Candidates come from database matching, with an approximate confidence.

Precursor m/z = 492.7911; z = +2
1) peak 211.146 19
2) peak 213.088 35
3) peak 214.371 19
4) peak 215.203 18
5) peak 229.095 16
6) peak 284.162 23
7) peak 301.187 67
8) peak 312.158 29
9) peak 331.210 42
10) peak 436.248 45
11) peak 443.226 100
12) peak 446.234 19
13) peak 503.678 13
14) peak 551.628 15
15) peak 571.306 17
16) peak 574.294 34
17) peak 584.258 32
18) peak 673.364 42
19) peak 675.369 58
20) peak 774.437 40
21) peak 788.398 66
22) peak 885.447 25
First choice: LPVSSK(lac)PGK (0.85)
Modified residues: lactylation on K6
Molecular formula: C44H77N11O14
Theoretical neutral mass: 983.5651 Da
Matched intensity: 35%
Backbone bonds with an ion: 4 of 8
Organism: Homo sapiens
Order taken from the database: S4-K6, P7-K9
Matched peaks:
ion	m/z
y3	301.187
y6	675.369
y8 2+	436.248
y7	774.437
y3-NH3	284.162
b2	211.146
y5-NH3	571.306

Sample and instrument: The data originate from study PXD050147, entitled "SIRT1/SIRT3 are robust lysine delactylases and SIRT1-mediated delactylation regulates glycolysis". The material is from Homo sapiens. Enzyme used for proteolysis: trypsin. Instrument: Q Exactive HF, HCD.